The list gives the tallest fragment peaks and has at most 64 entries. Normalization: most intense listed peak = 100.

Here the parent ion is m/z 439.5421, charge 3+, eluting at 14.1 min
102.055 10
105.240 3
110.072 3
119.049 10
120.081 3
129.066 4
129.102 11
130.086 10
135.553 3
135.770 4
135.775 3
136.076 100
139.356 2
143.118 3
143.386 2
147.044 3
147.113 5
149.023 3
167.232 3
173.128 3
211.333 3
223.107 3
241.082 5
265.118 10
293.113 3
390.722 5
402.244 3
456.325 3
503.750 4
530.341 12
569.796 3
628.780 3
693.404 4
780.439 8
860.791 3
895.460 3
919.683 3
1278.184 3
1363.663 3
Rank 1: YEEDSYNRLK [firm]
Modified residues: none | Chemical formula: C57H85N15O21 | Theoretical neutral mass: 1315.6044 Da | Precursor mass error: +0.0 ppm | Matched intensity: 69% | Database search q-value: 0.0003 | Protein match: Farnesyl pyrophosphate synthase (Fdps, Q920E5)
Annotation:
102.055 10 Imm-E
105.240 3 ?
110.072 3 ?
119.049 10 ?
120.081 3 ?
129.066 4 ?
129.102 11 y1-H2O
130.086 10 y1-NH3
135.553 3 ?
135.770 4 ?
135.775 3 ?
136.076 100 Imm-Y
139.356 2 ?
143.118 3 ?
143.386 2 ?
147.044 3 ?
147.113 5 y1
149.023 3 ?
167.232 3 ?
173.128 3 ?
211.333 3 ?
223.107 3 ?
241.082 5 ?
265.118 10 a2
293.113 3 b2
390.722 5 y6++
402.244 3 ?
456.325 3 ?
503.750 4 y8-H2O++
530.341 12 y4
569.796 3 ?
628.780 3 ?
693.404 4 y5
780.439 8 y6
860.791 3 ?
895.460 3 y7
919.683 3 ?
1278.184 3 ?
1363.663 3 ?

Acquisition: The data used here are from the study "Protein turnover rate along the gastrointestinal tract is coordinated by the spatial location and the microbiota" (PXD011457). organism=Mus musculus. The sample: fraction: SAX fraction pH 3. Enzyme: trypsin. Fragment ions were generated by HCD.